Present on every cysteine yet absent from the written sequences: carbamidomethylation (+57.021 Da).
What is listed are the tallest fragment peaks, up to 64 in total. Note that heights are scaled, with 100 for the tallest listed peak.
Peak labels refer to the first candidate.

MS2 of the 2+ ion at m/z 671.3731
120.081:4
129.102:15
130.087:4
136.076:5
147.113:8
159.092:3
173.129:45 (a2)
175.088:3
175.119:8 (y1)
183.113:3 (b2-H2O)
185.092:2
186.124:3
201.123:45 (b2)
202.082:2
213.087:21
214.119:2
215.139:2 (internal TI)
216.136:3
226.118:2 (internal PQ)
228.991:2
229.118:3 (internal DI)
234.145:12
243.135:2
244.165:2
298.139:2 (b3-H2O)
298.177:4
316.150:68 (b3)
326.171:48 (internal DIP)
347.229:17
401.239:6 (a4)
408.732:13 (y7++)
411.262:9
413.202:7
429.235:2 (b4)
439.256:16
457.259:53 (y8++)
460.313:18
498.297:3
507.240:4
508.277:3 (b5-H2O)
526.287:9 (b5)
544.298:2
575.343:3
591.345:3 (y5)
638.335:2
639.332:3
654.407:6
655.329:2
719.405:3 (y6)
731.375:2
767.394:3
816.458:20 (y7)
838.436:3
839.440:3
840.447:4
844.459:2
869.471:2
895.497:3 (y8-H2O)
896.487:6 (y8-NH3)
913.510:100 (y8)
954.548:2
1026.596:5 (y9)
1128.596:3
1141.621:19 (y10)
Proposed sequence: TVDIPPQTTITR [0.99]
Modifications: none; Molecular formula: C58H100N16O20; Order not fixed by the main ion series: T1-V2, T8-T11

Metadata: The sample: organism: Metallosphaera javensis and Candidatus Micrarchaeota ARM-1; material: whole cells; treatment: co-culture with symbiont ARM-1. Peptides were produced with trypsin as the protease. The peptide ions were fragmented by HCD; the mass spectrometer was Orbitrap Exploris 480.